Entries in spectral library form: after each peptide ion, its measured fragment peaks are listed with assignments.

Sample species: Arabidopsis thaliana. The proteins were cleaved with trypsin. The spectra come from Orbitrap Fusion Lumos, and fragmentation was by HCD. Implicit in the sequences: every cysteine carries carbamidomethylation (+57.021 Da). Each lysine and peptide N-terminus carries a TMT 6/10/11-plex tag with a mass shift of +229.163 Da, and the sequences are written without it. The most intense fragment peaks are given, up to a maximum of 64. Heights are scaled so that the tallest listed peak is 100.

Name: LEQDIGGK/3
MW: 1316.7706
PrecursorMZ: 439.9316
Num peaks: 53
110.071 4
120.081 66
120.085 1
136.076 3
157.126 1
175.119 1
178.312 6
183.077 17
188.160 1
191.118 5
201.087 4
201.123 2
217.152 2 y2++
219.113 2
219.149 8
227.067 1
230.171 23 whole tag
247.145 1
248.181 2
253.094 2
302.150 1
315.260 3 a1
317.204 1
320.161 9
343.255 13 b1
348.156 11
366.178 1
376.276 17 y1
412.277 2
432.295 3
433.298 100 y2
444.304 2 a2
472.298 14 b2
477.325 2
487.309 4
489.323 5
489.360 1
490.320 50 y3
531.364 2
532.366 45
556.366 1
572.362 2 a3
600.356 8 b3
603.404 3 y4
613.388 3
614.383 1
618.349 1
627.404 2
643.398 3
679.435 4
698.357 2 b4-NH3
714.381 1
715.383 50 b4
Match confidence: 99%

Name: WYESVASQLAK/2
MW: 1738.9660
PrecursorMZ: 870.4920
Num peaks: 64
110.071 5
173.150 7
175.119 7
176.160 8
178.307 23
178.317 7
188.160 5
230.171 100 whole tag
248.181 8
376.277 39 y1
388.256 14 a1
408.215 6
416.251 40 b1
422.213 12
447.315 34 y2
478.756 4
524.246 4
550.842 7
560.399 19 y3
579.315 16 b2
680.364 9 a3
688.459 10 y4
699.386 4
706.358 12
708.358 23 b3
708.406 7
708.899 8
757.486 4 y5-H2O
775.490 24 y5
777.382 7 b4-H2O
793.438 4
795.392 36 b4
799.442 6
837.372 4
842.444 5
846.529 36 y6
861.491 11 precursor-H2O++
861.989 12 precursor-NH3++
866.467 9 a5
876.450 6 b5-H2O
877.452 7
894.459 24 b5
945.597 13 y7
965.497 23 b6
1032.631 23 y8
1034.508 4
1052.530 15 b7
1081.499 4
1153.599 4
1161.675 13 y9
1180.589 12 b8
1181.591 14 b8 iso1
1293.672 10 b9
1324.737 25 y10
1364.705 6 b10
1416.771 4
1437.291 4
1510.808 9
1511.820 10
1565.842 5
1581.846 5
1582.854 28
1583.857 31
1711.070 4
Match confidence: 99%

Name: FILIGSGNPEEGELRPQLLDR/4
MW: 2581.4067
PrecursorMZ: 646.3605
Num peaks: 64
145.061 4 internal GS
175.119 25 y1
178.310 8
184.072 3
199.108 9 internal PE-CO
227.103 10 internal PE
230.171 5 whole tag
253.094 3
271.104 4
298.115 4
356.146 4 internal PEE
358.750 3
377.239 13 b1
387.261 3
462.328 5 a2
490.324 46 b2
505.810 21 y8++
511.940 6
517.943 22 y13+++
544.607 6
544.941 6
570.331 3 y9++
575.413 5 a3
598.842 31 y10++
602.405 4
603.408 100 b3
620.844 3
654.358 11 y11-H2O++
663.363 45 y11++
672.344 2
688.496 3 a4
709.874 6
716.491 34 b4
718.880 13 y12-H2O++
719.379 13 y12-H2O++ iso1
727.884 31 y12++
741.426 17 y6
758.400 8
767.407 6 y13-H2O++
767.901 11 y13-NH3++
773.513 21 b5
776.411 99 y13++
810.922 5
812.508 4
824.921 3 y14-NH3++
833.432 7 y14++
860.544 7 b6
861.943 9 y15++
899.556 4 b7-H2O
905.459 7 y16++
911.460 3
917.567 11 b7
925.458 11 y17-NH3++
933.969 24 y17++
934.590 4
986.587 3
991.013 3
1003.613 3 a8
1022.562 2
1031.609 13 b8
1151.605 3
1179.641 3 y10-NH3
1377.699 8
1957.682 3
Match confidence: 99%

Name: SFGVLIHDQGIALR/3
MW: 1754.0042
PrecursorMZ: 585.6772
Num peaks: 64
110.071 44 Imm-H
158.093 3 y1-NH3
166.061 2
175.119 13 y1
178.310 7
230.170 4 whole tag
251.151 3 internal IH
253.094 13 internal HD
271.177 3 y2-NH3
288.204 2 y2
301.115 2 internal DQG
317.203 3 b1
342.215 3 y3-NH3
359.241 6 y3
366.178 2 internal IHD
367.227 2
375.739 3
381.153 2 internal HDQ
446.245 2 y8-H2O++
446.739 3 y8-NH3++
455.250 50 y8++
464.272 3 b2
472.325 3 y4
473.168 2
492.298 6 b7++
511.792 4 y9++
521.293 22 b3
529.347 20 y5
549.812 12 b8++
551.258 2
558.325 4
579.673 2 precursor-H2O+++
580.006 5 precursor-NH3+++
592.367 14 a4
599.844 2
613.841 4 b9++
619.363 3
620.362 78 b4
622.296 3
639.394 3
640.380 10 y6-NH3
642.352 12 b10++
657.405 48 y6
684.897 4
698.894 4 b11++
699.396 5 b11++ iso1
705.451 7 a5
732.446 5
733.446 100 b5
734.914 4
754.420 2 y7-H2O
755.407 4 y7-NH3
772.432 74 y7
787.477 5
799.452 3
818.534 6 a6
845.528 2
846.529 46 b6
891.480 2 y8-H2O
892.468 4 y8-NH3
909.491 54 y8
919.475 2
1022.575 12 y9
1135.658 4 y10
Match confidence: 99%

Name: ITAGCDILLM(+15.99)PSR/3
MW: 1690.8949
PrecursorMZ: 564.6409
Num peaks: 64
110.071 4
120.081 10
133.043 4 Imm-C(cam)
136.076 9
159.092 5
175.119 10 y1
178.313 33
180.102 5
199.181 4
201.123 5
230.170 18 whole tag
242.078 4
248.180 3
276.065 4 internal CD
286.684 8
315.260 3 a1
321.194 5
333.087 4 internal GCD
342.178 6 y3-NH3
343.254 11 b1
358.229 4
359.204 26 y3
376.276 19
424.214 3
433.297 7
434.219 7
442.241 12 y4-CH4SO
444.302 14 b2
475.590 3
506.240 23 y4
515.340 21 b3
516.289 4
528.956 3
532.260 6
534.957 5
542.975 8
555.326 34 y5-CH4SO
572.361 30 b4
589.388 4
597.281 8
606.868 3
619.324 31 y5
619.379 4
641.382 8
643.361 4
661.858 5
668.409 40 y6-CH4SO
695.415 4
718.389 6
721.391 5
732.405 24
749.403 4
756.410 4
781.494 6 y7-CH4SO
829.442 7
845.492 5 y7
846.415 5
847.419 100 b6
847.512 4
896.522 5 y8-CH4SO
908.396 5
960.502 24 b7
971.466 3
1073.586 5 b8
Match confidence: 99%